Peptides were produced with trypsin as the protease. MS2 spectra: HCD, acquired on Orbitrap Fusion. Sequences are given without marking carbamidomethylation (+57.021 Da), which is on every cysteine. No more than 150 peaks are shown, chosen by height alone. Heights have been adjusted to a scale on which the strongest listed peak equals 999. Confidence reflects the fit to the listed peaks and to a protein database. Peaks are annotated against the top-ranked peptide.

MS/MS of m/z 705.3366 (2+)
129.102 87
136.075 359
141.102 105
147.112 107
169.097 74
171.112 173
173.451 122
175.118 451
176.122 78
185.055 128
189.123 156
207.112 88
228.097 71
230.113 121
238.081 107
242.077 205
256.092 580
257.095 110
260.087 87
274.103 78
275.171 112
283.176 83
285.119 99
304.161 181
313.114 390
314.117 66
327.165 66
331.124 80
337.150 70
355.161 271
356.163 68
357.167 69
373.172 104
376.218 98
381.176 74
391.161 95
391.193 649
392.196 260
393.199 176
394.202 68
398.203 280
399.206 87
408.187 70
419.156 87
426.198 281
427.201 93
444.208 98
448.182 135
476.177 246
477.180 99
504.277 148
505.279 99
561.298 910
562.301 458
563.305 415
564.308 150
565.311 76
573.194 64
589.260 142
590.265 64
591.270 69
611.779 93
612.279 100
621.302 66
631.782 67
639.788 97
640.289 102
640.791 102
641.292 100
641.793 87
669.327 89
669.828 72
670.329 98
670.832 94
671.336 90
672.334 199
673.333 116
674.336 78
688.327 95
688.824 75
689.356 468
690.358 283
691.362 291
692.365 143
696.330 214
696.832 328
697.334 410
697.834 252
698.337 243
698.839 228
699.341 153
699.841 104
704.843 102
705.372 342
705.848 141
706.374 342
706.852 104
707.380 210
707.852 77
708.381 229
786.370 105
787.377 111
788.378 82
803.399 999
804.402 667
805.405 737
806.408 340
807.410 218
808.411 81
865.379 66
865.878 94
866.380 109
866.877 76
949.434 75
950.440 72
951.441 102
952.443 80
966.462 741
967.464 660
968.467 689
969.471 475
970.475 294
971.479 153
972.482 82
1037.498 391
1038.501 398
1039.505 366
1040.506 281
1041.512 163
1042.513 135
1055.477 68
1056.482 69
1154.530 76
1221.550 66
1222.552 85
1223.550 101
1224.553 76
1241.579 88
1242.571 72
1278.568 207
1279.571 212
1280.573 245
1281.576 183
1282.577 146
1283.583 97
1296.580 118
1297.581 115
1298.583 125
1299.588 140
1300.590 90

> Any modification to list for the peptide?
No, none.

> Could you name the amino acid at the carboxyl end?
It is arginine (R).

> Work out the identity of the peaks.
immonium Y 136.075
b2 171.112
y1 175.118
y1 13C 176.122
int(GSD-H2O) 242.077
int(SDA-H2O) 256.092
int(SDA-H2O) 13C 257.095
int(GSD) 260.087
int(SDA) 274.103
y2 304.161
int(GSDA) 331.124
b4-H2O 355.161
b4-H2O 13C 356.163
b4 373.172
y3 391.193
y3 13C 392.196
b5-H2O 426.198
b5-H2O 13C 427.201
b5 444.208
y4 504.277
y4 13C 505.279
y5 561.298
y5 13C 562.301
b6-H2O 589.260
b6-H2O 13C 590.265
y12-H2O++ 639.788
y12-H2O++ 13C 640.289
y12-H2O++ 13C2 640.791
y12-H2O++ 13C3 641.292
y6-NH3 672.334
y6-NH3 13C 673.333
y6-NH3 13C2 674.336
y6 689.356
y6 13C 690.358
precursor-H2O++ 696.330
precursor-H2O++ 13C 696.832
precursor-H2O++ 13C2 697.334
precursor-H2O++ 13C3 697.834
y7-NH3 786.370
y7 803.399
y7 13C 804.402
y8-NH3 949.434
y8-NH3 13C 950.440
y8 966.462
y8 13C 967.464
y8 13C2 968.467
y8 13C3 969.471
y9 1037.498
y9 13C 1038.501
y9 13C2 1039.505
y9 13C3 1040.506
y11-H2O 1221.550
y11-H2O 13C 1222.552
y11-H2O 13C2 1223.550
y11-H2O 13C3 1224.553
y12-H2O 1278.568
y12-H2O 13C 1279.571
y12-H2O 13C2 1280.573
y12-H2O 13C3 1281.576
y12 1296.580
y12 13C 1297.581
y12 13C2 1298.583
y12 13C3 1299.588

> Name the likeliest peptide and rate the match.
IGSDAYNQGLSER
Probability: 99%

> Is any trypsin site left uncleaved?
No.

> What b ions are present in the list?
b2, b4 and b5.

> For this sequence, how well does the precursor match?
The calculated m/z equals 705.3364; accordingly, the error equals +0.3 ppm.

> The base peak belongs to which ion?
Peak at m/z 803.399, assigned y7: the last 7 residues (NQGLSER), charge 1+.